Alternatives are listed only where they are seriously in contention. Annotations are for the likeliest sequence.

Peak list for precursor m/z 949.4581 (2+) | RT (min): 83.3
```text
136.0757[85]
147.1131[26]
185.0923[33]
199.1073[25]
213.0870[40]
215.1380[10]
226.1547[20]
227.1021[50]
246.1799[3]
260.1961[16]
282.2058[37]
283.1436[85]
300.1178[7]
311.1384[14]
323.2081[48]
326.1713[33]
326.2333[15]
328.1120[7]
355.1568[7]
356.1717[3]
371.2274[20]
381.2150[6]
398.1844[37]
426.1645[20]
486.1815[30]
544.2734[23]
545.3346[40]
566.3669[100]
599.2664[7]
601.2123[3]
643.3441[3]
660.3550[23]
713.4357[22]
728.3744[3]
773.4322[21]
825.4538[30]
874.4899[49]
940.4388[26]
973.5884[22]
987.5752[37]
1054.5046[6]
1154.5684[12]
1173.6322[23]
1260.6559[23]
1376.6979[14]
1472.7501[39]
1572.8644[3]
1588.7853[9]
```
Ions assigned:
y(1) +K 147.1131
y(2) +I 260.1961
y(5) +GVE 545.3346
y(6) +D 660.3550
y(7) +L 773.4322
y(8) +T 874.4899
y(9) +I 987.5752
y(11) +GE 1173.6322
y(12) +S 1260.6559
y(14) +PD 1472.7501
b(2) +FY 311.1384
b(3) +D 426.1645
y(3)-H2O 371.2274
y(14)-NH3(2+) 728.3744
a(2) 283.1436
prec-H2O(2+) 940.4388
int DP-CO 185.0923
int DP 213.0870
int IT 215.1380
int PDS 300.1178
int DPD 328.1120
int PDSGE 486.1815
int PDSGEI 599.2664
imm. Y 136.0757
Best hit: FYDPDSGEITLDGVEIK (confidence 99%)
Calculated mass: 1896.8993 Da
Precursor error: +1.2 ppm
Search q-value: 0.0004
Precursor neutral mass: 1896.902 Da
Residues whose order the peaks leave open: F1-Y2, P4-D5, G7-E8, G13-E15

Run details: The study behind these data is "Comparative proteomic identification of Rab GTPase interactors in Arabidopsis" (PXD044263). The origin of the sample is Arabidopsis thaliana. For digestion, trypsin was used. The measurements were made on Q Exactive.